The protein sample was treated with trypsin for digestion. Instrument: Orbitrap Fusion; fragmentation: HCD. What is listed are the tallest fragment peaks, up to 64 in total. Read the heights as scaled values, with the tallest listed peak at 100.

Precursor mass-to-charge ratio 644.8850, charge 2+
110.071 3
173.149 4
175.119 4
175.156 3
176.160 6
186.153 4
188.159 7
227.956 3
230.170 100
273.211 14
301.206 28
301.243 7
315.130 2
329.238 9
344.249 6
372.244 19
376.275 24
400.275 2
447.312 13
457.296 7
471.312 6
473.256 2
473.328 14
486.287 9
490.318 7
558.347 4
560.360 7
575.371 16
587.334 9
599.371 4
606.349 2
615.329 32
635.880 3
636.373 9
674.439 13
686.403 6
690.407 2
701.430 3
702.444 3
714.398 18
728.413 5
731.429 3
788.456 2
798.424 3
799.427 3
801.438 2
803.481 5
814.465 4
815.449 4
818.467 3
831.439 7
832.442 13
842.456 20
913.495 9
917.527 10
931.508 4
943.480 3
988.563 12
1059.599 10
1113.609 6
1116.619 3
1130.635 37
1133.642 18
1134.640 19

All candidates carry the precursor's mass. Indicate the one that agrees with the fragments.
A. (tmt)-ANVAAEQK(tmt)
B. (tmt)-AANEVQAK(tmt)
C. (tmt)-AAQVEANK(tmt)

Best fit: B
Matching the b and y ions to the spectrum gives 4 for A, 14 for B and 10 for C.

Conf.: almost certain, 99%
Matched peaks: 230.170 (tag ion), 273.211 (a1), 301.206 (b1), 315.130 (internal-ANE), 344.249 (a2), 372.244 (b2), 376.275 (y1), 447.312 (y2), 486.287 (b3), 558.347 (y3-NH3), 575.371 (y3), 587.334 (a4), 615.329 (b4), 635.880 (prec-H2O^2), 636.373 (prec-NH3^2), 674.439 (y4), 686.403 (a5), 714.398 (b5), 803.481 (y5), 814.465 (a6), 842.456 (b6), 913.495 (b7), 917.527 (y6), 988.563 (y7)